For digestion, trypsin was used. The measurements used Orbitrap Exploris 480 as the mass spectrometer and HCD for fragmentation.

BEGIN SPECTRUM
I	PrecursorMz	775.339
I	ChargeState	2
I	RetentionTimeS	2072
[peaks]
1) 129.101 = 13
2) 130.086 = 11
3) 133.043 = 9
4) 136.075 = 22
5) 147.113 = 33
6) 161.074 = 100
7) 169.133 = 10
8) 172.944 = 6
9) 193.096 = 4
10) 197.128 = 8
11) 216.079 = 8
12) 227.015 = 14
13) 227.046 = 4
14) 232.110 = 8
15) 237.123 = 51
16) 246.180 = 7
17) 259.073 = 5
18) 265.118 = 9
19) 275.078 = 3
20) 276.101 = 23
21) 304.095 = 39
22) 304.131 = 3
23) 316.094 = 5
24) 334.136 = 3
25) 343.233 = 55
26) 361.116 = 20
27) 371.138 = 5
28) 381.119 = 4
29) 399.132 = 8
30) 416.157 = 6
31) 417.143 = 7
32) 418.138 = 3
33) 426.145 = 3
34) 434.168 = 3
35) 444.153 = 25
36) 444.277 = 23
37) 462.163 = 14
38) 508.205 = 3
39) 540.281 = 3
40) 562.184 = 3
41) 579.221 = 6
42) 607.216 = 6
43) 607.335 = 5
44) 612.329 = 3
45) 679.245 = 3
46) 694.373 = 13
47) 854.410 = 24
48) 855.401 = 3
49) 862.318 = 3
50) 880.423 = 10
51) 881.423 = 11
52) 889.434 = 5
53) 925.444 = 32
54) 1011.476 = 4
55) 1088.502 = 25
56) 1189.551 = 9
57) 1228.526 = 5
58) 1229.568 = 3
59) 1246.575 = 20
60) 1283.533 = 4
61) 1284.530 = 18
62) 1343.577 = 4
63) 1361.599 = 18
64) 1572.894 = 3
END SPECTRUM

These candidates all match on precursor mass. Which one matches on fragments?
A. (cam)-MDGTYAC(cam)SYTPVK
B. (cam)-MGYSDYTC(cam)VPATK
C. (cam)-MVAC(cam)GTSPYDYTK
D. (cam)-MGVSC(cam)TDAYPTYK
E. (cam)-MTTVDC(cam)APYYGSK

Choice A ((cam)-MDGTYAC(cam)SYTPVK). Compare the matched b and y ions: 15 for A, 2 for B, 2 for C, 2 for D and 2 for E.

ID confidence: 0.85
Assignments:
* 147.11 = y1
* 246.18 = y2
* 343.23 = y3
* 444.28 = y4
* 607.34 = y5
* 694.37 = y6
* 854.41 = y7
* 925.44 = y8
* 1088.50 = y9
* 1189.55 = y10
* 1246.58 = y11
* 1361.60 = y12
* 304.10 = b2
* 361.12 = b3
* 462.16 = b4
* 129.10 = y1-18
* 130.09 = y1-17
* 1343.58 = y12-18
* 444.15 = b4-18
* 607.22 = b5-18
* 161.07 = a1
* 276.10 = a2
* 434.17 = a4
* 169.13 = int. PV-28
* 197.13 = int. PV
* 237.12 = int. TY-28
* 265.12 = int. TY
* 133.04 = imm. C(cam)
* 136.08 = imm. Y